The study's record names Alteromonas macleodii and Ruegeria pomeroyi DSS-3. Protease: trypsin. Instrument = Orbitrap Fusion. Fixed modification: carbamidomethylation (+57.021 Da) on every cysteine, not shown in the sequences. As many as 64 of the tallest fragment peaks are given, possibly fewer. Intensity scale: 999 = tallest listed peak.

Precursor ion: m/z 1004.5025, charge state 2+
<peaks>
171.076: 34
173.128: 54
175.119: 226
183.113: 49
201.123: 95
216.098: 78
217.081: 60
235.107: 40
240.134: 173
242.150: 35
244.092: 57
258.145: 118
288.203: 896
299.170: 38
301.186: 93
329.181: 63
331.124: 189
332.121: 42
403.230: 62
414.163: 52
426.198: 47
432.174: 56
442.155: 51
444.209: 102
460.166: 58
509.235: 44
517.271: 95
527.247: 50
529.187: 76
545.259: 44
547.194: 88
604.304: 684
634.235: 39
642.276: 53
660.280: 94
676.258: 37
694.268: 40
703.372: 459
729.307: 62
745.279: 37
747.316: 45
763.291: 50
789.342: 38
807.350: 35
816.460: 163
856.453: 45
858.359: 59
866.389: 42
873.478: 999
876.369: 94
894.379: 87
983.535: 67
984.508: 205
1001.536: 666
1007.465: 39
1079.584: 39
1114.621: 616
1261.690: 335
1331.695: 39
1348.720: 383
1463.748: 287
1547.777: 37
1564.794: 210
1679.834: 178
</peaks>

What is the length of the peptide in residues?
It has 19 residues.

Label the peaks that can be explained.
ion	m/z
y1	175.119
y2	288.203
y3	403.230
y4	517.271
y5	604.304
y6	703.372
y7	816.460
y8	873.478
y9	1001.536
y10	1114.621
y11	1261.690
y12	1348.720
y13	1463.748
y14	1564.794
y15	1679.834
b2	201.123
b3	258.145
b4	329.181
b5	444.209
b6	545.259
b7	660.280
b8	747.316
b9	894.379
b10	1007.465
y8-NH3	856.453
y9-H2O	983.535
y9-NH3	984.508
y12-NH3	1331.695
y14-NH3	1547.777
b2-H2O	183.113
b3-H2O	240.134
b5-H2O	426.198
b6-H2O	527.247
b7-H2O	642.276
b8-H2O	729.307
b9-H2O	876.369
a2	173.128
a4	301.186
a9	866.389
internal SGA	216.098
internal DT	217.081
internal SF	235.107
internal LQ	242.150
internal GAD	244.092
internal LQG	299.170
internal SGAD	331.124

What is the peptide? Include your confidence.
LSGADTDSFLQGLVSNDIR
P(correct): 0.99

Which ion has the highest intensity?
The ion observed at m/z 873.478 is y8. It represents the last 8 residues (GLVSNDIR), charge 1+.

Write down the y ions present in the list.
y1, y2, y3, y4, y5, y6, y7, y8, y9, y10, y11, y12, y13, y14 and y15.